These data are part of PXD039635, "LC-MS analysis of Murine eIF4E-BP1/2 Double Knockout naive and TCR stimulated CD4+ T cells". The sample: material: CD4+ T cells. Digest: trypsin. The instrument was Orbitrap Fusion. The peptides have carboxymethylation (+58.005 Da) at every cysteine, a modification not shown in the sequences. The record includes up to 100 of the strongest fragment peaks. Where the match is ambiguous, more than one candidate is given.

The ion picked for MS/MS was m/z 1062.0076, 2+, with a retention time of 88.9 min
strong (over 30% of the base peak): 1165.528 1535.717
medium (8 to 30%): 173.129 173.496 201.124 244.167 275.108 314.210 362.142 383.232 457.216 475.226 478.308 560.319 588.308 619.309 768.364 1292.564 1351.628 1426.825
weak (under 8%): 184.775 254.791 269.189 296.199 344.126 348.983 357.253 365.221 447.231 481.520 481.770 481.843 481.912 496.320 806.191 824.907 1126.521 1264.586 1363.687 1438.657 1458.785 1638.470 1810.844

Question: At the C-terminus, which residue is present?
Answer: It is lysine (K).

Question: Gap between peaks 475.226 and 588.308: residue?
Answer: Measured gap 113.082 versus residue mass 113.084: a match to leucine or isoleucine (L/I).

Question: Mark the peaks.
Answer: {"a2": 173.13, "b2": 201.12, "y2": 244.17, "internal-LC": 275.11, "b3-H2O": 296.20, "b3": 314.21, "y3": 357.25, "a4": 447.23, "b4-H2O": 457.22, "b4": 475.23, "b5": 588.31, "y5": 619.31, "y14++": 768.36, "y15++": 824.91, "y10": 1165.53, "y11": 1264.59, "y12": 1351.63, "y13": 1438.66, "y14": 1535.72}

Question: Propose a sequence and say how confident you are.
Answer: SLLCLPSSVSCGQITCIPK 99%

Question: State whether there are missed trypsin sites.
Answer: It has none.

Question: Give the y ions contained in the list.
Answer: y2, y3, y5, y10, y11, y12, y13, y14 and y15.

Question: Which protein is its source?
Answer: Pro-interleukin-16 (Il16, O54824), residues 994 to 1012.